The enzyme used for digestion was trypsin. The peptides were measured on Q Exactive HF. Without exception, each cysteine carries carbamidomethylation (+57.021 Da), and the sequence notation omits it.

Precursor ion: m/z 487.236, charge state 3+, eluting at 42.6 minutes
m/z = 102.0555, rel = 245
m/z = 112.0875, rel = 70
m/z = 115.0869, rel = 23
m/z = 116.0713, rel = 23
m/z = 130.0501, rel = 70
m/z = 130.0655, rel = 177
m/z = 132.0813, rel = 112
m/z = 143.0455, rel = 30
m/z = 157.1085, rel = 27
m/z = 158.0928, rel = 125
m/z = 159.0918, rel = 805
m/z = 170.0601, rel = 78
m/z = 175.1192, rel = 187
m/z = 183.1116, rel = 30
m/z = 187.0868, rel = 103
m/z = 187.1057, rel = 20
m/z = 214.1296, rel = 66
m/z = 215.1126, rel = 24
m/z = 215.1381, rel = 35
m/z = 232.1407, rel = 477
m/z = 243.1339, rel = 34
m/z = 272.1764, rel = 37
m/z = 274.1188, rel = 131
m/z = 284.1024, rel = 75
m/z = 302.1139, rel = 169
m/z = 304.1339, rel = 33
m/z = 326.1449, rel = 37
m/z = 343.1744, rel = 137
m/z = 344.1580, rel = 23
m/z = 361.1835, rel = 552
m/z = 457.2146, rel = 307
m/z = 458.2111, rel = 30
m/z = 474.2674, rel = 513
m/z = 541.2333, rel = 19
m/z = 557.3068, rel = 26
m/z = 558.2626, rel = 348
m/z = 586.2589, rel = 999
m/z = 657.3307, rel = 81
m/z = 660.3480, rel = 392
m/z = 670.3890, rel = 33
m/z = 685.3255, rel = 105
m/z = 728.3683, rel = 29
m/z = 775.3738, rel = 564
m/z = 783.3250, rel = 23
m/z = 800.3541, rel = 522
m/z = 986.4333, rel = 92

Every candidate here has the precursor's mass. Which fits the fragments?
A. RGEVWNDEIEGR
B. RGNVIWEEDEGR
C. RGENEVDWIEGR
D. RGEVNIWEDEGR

Option C. Looking at matched b and y ions, we get 7 for A, 4 for B, 13 for C and 5 for D.

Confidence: near certain, 99%
Peak labels:
Imm-E: 102.06
Imm-R-NH3: 112.09
y1-H2O: 157.11
y1-NH3: 158.09
Imm-W: 159.09
y1: 175.12
b2: 214.13
y2-NH3: 215.11
internal IE-CO: 215.14
y2: 232.14
internal IE: 243.13
internal DW-CO: 274.12
internal DW: 302.11
b3-NH3: 326.14
b3: 343.17
y3-NH3: 344.16
y3: 361.18
b4: 457.21
y4: 474.27
a5: 558.26
b5: 586.26
a6: 657.33
y5: 660.35
b6: 685.33
y6: 775.37
b7-NH3: 783.33
b7: 800.35
b8: 986.43